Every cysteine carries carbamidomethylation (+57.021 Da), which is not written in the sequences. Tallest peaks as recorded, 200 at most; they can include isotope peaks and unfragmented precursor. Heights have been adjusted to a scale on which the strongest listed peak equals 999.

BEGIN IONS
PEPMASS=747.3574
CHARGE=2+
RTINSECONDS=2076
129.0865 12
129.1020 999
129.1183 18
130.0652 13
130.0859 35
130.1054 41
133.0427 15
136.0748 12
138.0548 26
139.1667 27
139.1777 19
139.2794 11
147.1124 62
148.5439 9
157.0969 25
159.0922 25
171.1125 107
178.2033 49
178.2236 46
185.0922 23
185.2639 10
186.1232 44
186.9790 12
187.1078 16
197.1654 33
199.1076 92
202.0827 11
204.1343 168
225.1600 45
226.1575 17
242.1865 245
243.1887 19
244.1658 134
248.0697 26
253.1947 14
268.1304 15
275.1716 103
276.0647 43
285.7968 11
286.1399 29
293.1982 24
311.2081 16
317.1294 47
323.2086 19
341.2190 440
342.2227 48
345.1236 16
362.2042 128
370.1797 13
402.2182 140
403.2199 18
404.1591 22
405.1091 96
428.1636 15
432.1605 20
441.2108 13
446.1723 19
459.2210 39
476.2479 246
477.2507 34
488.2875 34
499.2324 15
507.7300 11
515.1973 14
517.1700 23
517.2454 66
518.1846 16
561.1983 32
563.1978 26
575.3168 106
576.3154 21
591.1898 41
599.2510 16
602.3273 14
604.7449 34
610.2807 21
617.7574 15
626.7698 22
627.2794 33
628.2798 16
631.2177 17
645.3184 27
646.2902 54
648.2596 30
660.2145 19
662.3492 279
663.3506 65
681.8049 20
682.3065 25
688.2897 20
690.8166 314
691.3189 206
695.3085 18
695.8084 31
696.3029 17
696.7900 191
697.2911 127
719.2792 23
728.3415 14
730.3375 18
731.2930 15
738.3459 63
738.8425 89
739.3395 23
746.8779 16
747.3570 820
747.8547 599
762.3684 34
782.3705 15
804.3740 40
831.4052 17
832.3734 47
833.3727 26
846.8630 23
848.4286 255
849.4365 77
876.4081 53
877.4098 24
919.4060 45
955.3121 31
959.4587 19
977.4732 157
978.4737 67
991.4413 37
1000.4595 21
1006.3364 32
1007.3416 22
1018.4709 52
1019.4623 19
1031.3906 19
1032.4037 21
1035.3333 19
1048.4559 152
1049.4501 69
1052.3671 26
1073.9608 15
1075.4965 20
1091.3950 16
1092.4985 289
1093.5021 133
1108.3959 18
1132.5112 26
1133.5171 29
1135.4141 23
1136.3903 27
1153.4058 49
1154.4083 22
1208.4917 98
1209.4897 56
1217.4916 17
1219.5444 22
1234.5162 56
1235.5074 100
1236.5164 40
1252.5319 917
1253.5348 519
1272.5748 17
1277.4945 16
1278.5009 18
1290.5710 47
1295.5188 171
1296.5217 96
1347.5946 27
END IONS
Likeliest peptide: LKCDEWSVNSAGK
Reliability: 0.99
Modified residues: only the fixed ones
Precursor error: +1.5 ppm
Explained intensity: 70%
Fragment ions: y1-H2O at 129.1020, y11 at 1252.5319, parent^2+ at 747.3570, parent^2+ M+1 at 747.8547, y11 M+1 at 1253.5348, y12^2+ at 690.8166, y10 at 1092.4985, y7 at 662.3492, y8 at 848.4286, y5 at 476.2479, b2 at 242.1865, y12^2+ M+1 at 691.3189, y2 at 204.1343, y9 at 977.4732, b3 at 402.2182, y10 M+1 at 1093.5021, y4 at 362.2042, y6 at 575.3168, y3 at 275.1716, y11-NH3 at 1235.5074, internal CDE at 405.1091, parent-NH3^2+ at 738.8425, y8 M+1 at 849.4365, y9 M+1 at 978.4737, b4 at 517.2454, y7 M+1 at 663.3506, parent-H2O^2+ at 738.3459, y1 at 147.1124, y11-H2O at 1234.5162, b5 at 646.2902, b8 at 1018.4709, b11 at 1290.5710, b6 at 832.3734, b7 at 919.4060, b2-NH3 at 225.1600, y2-H2O at 186.1232, internal CD at 276.0647, internal CDEW at 591.1898, a6 at 804.3740, y11-NH3 M+1 at 1236.5164, y5-NH3 at 459.2210, y1-NH3 at 130.0859, y5 M+1 at 477.2507, b9 M+1 at 1133.5171, y7-NH3 at 645.3184, b12 at 1347.5946, b6 M+1 at 833.3727, internal CD-CO at 248.0697, b9 at 1132.5112, Imm-W at 159.0922, y12-NH3^2+ at 682.3065, parent-NH3^2+ M+1 at 739.3395, b10 at 1219.5444, y11^2+ at 626.7698, internal KCD at 404.1591, y6 M+1 at 576.3154, b10^2+ at 610.2807, b8-H2O at 1000.4595, y12-H2O^2+ at 681.8049, y9-H2O at 959.4587, b2 M+1 at 243.1887, b3 M+1 at 403.2199, y8-NH3 at 831.4052, b11-H2O at 1272.5748, y2-NH3 at 187.1078, b4-H2O at 499.2324, y11-H2O^2+ at 617.7574, Imm-C(cam) at 133.0427, internal NS at 202.0827
Another precursor seems to contribute: TPSCGDNCNFPPK/2 at m/z 747.31, with b2 at 199.1076, y2 at 244.1658, b3 at 286.1399, y3 at 341.2190, b4 at 446.1723, y4 at 488.2875, y5 at 602.3273, y7 at 876.4081, b9 at 1006.3364, y9 at 1048.4559, b10 at 1153.4058, y10 at 1208.4917, y11 at 1295.5188

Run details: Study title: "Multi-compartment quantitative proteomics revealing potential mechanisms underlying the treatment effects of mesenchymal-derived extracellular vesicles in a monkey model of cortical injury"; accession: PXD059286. Derived from Macaca mulatta. Experimental condition: material: depleted plasma; health: cortical injury of primary motor cortex; time: 14 days after injury (before second infusion). enzyme=trypsin. The peptide ions were fragmented by HCD; the mass spectrometer was Orbitrap Fusion Lumos.